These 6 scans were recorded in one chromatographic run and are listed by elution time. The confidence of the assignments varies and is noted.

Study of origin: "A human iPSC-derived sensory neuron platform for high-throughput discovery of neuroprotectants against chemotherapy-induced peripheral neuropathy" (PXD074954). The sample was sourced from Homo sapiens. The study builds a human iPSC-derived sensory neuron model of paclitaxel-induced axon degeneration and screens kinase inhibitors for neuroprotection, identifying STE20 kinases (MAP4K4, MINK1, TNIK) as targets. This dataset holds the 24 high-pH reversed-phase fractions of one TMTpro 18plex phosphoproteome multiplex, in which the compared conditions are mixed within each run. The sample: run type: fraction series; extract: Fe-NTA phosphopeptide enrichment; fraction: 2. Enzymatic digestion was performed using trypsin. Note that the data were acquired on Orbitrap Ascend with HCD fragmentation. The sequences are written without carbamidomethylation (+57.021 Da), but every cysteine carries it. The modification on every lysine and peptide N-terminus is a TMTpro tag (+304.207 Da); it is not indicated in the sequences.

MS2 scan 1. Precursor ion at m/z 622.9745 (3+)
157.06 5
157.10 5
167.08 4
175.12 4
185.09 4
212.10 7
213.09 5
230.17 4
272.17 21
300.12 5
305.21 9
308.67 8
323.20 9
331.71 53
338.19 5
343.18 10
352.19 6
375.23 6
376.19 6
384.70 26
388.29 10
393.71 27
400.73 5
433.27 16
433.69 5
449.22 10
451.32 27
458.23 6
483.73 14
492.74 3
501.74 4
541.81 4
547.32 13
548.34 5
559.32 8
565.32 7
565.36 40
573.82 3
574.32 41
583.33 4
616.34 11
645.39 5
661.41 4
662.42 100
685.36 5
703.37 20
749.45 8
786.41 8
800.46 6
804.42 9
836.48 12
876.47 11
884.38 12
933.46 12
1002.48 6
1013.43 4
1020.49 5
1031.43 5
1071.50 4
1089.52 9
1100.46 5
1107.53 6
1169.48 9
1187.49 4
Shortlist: {"QNS[Phospho]STESSPNK": "95%"}
Identified fragments: 157.10 int(SP-CO); 167.08 int(SP-H2O); 185.09 int(SP); 212.10 int(PN); 305.21 intact tag; 323.20 y3-NH3 2+; 331.71 y3 2+; 375.23 y4 2+; 433.27 b1; 451.32 y1; 547.32 b2; 548.34 y2-NH3; 565.36 y2; 616.34 b3-H3PO4; 645.39 y3-NH3; 662.42 y3; 703.37 b4-H3PO4; 749.45 y4; 804.42 b5-H3PO4; 836.48 y5; 884.38 b5-H2O; 933.46 b6-H3PO4; 1013.43 b6-H2O; 1020.49 b7-H3PO4; 1031.43 b6; 1100.46 b7-H2O; 1107.53 b8-H3PO4; 1187.49 b8-H2O

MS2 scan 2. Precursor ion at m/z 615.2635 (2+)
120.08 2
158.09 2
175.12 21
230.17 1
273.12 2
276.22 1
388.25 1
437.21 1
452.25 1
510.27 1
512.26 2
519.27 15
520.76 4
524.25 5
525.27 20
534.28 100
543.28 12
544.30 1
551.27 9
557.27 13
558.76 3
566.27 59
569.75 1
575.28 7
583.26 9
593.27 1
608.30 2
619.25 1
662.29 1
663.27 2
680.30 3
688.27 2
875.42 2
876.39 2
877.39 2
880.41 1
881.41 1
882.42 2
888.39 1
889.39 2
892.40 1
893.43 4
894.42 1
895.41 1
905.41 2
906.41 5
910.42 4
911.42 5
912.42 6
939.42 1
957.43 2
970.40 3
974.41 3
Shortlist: {"M[Oxidation]S[Phospho]SSFDR": "65%", "M[Oxidation]SS[Phospho]SFDR": "35%"}
Positional isomers that this scan does not fully resolve.
Identified fragments, assuming the first: 120.08 immonium F; 158.09 y1-NH3; 175.12 y1; 273.12 y2-NH3; 437.21 y3; 452.25 b1; 524.25 y4; 566.27 prec-H3PO4 2+; 583.26 prec-CH4SO 2+; 593.27 y5-H2O; 608.30 b3-H3PO4; 619.25 b2; 680.30 y6-H3PO4; 688.27 b3-H2O; 957.43 b6-H3PO4

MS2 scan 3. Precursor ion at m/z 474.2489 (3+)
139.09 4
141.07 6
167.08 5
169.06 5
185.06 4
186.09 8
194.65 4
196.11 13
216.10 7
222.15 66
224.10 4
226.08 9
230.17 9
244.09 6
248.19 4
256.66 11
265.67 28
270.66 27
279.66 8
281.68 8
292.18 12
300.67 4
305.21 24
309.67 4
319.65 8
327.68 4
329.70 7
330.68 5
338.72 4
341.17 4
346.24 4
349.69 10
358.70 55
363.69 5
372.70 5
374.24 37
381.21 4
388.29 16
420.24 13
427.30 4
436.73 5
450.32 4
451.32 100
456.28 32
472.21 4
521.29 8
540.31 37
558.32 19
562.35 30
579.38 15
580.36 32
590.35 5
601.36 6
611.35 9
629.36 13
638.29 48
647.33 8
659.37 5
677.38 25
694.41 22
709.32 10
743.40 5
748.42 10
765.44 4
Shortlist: {"S[Phospho]PSANEK": "99%"}
Identified fragments: 281.68 y2-H2O 2+; 305.21 intact tag; 451.32 y1; 472.21 b1; 558.32 b3-H3PO4; 562.35 y2-H2O; 580.36 y2; 629.36 b4-H3PO4; 638.29 b3-H2O; 677.38 y3-NH3; 694.41 y3; 709.32 b4-H2O; 743.40 b5-H3PO4; 748.42 y4-NH3; 765.44 y4

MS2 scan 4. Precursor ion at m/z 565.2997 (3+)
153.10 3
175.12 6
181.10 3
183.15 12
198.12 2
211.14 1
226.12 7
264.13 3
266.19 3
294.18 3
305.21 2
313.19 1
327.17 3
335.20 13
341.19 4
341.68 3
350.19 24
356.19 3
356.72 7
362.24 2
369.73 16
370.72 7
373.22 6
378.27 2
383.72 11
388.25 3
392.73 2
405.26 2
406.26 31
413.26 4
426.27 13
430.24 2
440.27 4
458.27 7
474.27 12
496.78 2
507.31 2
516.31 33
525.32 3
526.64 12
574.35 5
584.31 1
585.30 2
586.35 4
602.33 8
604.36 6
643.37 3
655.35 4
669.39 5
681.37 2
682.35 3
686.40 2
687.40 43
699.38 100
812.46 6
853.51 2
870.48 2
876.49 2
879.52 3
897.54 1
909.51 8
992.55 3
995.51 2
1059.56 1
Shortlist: {"TPTT[Phospho]PLPQTPTR": "99%"}
Identified fragments: 175.12 y1; 183.15 int(PL-CO); 198.12 int(PQ-CO); 211.14 int(PL); 226.12 int(PQ); 305.21 intact tag; 327.17 int(PQT); 341.19 y6-H2O 2+; 341.68 y6-NH3 2+; 350.19 y6 2+; 356.19 y3-NH3; 373.22 y3; 378.27 a1; 406.26 b1; 474.27 y4; 496.78 y9-H3PO4 2+; 584.31 y5-H2O; 585.30 y5-NH3; 586.35 b3-H2O; 602.33 y5; 604.36 b3; 681.37 y6-H2O; 682.35 y6-NH3; 687.40 b4-H3PO4; 699.38 y6; 812.46 y7; 897.54 b6-H3PO4; 909.51 y8; 992.55 y9-H3PO4; 995.51 b6

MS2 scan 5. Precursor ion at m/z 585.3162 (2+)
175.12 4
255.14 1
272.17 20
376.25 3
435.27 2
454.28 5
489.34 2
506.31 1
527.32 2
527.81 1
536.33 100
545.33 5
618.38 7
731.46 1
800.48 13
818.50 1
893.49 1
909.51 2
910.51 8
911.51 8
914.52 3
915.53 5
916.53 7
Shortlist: {"ALEIS[Phospho]PR": "99%"}
Identified fragments: 175.12 y1; 255.14 y2-NH3; 272.17 y2; 376.25 b1; 454.28 y4-H3PO4; 489.34 b2; 536.33 prec-H3PO4 2+; 618.38 b3; 731.46 b4; 800.48 b5-H3PO4

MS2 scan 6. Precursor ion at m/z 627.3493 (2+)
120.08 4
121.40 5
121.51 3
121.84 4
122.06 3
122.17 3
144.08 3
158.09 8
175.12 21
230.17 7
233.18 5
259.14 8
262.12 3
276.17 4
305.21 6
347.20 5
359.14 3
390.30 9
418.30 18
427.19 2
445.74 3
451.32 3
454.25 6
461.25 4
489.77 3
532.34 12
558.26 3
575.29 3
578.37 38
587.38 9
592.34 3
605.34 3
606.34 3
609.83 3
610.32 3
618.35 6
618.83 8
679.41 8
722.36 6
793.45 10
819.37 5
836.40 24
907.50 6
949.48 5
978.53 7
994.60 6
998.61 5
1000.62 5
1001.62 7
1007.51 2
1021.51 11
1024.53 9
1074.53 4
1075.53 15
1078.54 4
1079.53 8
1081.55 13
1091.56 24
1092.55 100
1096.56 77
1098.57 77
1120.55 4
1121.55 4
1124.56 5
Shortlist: {"INFNNATR": "99%"}
Identified fragments: 120.08 immonium F; 158.09 y1-NH3; 175.12 y1; 259.14 y2-NH3; 276.17 y2; 305.21 intact tag; 347.20 y3; 390.30 a1; 418.30 b1; 461.25 y4; 532.34 b2; 558.26 y5-NH3; 575.29 y5; 618.35 prec-H2O 2+; 618.83 prec-NH3 2+; 679.41 b3; 722.36 y6; 793.45 b4; 819.37 y7-NH3; 836.40 y7; 907.50 b5; 978.53 b6